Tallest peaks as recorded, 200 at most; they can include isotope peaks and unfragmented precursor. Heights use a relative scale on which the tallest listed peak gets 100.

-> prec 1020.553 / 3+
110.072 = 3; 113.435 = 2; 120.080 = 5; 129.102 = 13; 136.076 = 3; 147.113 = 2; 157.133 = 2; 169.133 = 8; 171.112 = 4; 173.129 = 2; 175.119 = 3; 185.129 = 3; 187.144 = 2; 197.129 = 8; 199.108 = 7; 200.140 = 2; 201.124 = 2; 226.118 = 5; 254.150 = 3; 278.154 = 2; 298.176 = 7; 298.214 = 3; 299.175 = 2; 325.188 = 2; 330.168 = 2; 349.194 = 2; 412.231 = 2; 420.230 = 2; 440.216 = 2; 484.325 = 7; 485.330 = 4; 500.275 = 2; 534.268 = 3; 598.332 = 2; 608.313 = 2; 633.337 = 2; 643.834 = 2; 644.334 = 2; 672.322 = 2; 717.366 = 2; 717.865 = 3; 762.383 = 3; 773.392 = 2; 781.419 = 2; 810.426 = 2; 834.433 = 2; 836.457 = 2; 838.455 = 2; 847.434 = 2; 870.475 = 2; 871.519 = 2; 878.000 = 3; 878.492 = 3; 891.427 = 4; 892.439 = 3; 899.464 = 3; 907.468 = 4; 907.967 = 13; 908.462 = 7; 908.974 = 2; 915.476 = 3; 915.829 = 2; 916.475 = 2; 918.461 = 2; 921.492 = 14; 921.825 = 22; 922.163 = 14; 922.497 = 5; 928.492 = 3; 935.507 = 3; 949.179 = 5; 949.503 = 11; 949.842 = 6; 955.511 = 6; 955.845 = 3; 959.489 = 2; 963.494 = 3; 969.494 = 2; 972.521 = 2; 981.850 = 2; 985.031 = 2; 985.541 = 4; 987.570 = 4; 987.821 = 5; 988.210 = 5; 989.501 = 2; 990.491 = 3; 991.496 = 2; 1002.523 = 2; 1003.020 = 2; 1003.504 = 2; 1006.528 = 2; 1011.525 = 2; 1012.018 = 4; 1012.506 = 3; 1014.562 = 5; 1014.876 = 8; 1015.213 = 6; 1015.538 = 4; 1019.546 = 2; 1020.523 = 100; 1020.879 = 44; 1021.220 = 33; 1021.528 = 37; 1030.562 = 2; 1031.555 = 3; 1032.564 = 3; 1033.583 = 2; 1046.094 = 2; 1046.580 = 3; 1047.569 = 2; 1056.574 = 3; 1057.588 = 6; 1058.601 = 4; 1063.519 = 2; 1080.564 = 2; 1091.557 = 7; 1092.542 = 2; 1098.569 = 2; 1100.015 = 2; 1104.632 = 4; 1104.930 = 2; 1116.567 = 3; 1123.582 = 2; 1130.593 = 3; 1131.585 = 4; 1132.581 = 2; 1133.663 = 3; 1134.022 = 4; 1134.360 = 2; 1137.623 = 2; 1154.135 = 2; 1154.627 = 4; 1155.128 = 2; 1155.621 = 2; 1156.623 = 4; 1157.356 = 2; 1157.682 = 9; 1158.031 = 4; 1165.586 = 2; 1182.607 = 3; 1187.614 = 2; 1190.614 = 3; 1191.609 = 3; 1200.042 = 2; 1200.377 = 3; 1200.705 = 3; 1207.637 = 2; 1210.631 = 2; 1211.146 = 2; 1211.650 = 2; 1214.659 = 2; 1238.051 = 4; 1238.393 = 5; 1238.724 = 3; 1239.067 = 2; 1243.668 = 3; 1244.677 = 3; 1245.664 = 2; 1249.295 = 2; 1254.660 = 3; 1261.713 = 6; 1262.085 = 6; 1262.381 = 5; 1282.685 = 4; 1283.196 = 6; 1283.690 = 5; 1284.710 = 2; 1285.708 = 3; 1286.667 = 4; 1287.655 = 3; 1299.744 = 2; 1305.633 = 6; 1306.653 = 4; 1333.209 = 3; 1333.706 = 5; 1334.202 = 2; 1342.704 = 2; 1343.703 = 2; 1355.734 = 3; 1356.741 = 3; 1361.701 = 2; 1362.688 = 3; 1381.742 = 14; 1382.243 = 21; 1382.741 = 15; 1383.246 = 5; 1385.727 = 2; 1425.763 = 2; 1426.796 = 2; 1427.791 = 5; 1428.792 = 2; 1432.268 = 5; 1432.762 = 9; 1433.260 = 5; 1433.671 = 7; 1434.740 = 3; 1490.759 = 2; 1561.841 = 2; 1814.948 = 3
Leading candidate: VPTPTGSLTDFVAVLKKDVTVEEVNAAMK, probability 0.99
Chemical formula: C136H227N33O44S | Calculated monoisotopic mass: 3058.6260 Da | Bonds covered: 23 of 28 | Protein match: Glyceraldehyde-3-phosphate dehydrogenase (Amuc_1417, B2UKW7) | Measured neutral mass: 3058.637 Da | Order not fixed by the main ion series: V1-P2, G6-L8, T9-D10, V12-A13
Matched peaks: 120.080 [imm(F)]; 129.102 [y1-H2O+]; 147.113 [y1+]; 169.133 [a2+]; 197.129 [b2+]; 278.154 [y2+]; 298.176 [b3+]; 330.168 [LTD internal]; 349.194 [y3+]; 420.230 [y4+]; 534.268 [y5+]; 633.337 [y6+]; 717.366 [y13++]; 717.865 [y13++ M+1]; 762.383 [y7+]; 781.419 [y14++]; 836.457 [b9-H2O+]; 878.000 [b17++]; 891.427 [y8+]; 921.492 [y26+++]; 921.825 [y26+++ M+1]; 922.163 [y26+++ M+2]; 922.497 [y26+++ M+3]; 935.507 [b18++]; 969.494 [b10+]; 990.491 [y9+]; 991.496 [y9+ M+1]; 1014.562 [p-H2O+++]; 1014.876 [p-NH3+++]; 1015.213 [p-NH3+++ M+1]; 1046.094 [y19++]; 1091.557 [y10+]; 1098.569 [b11-H2O+]; 1116.567 [b11+]; 1154.135 [y21++]; 1154.627 [y21++ M+1]; 1155.128 [y21++ M+2]; 1155.621 [y21++ M+3]; 1190.614 [y11+]; 1191.609 [y11+ M+1]; 1245.664 [y23-NH3++]; 1282.685 [y24++]; 1283.196 [y24++ M+1]; 1283.690 [y24++ M+2]; 1286.667 [b13+]; 1305.633 [y12+]; 1333.209 [y25++]; 1333.706 [y25++ M+1]; 1334.202 [y25++ M+2]; 1381.742 [y26++]; 1382.243 [y26++ M+1]; 1382.741 [y26++ M+2]; 1383.246 [y26++ M+3]; 1385.727 [b14+]; 1432.268 [y27++]; 1432.762 [y27++ M+1]; 1433.260 [y27++ M+2]; 1561.841 [y14+]

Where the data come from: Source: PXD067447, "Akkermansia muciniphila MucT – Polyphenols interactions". Organism: Akkermansia muciniphila ATCC BAA-835. The digesting enzyme was trypsin. Acquisition: HCD on Orbitrap Exploris 480.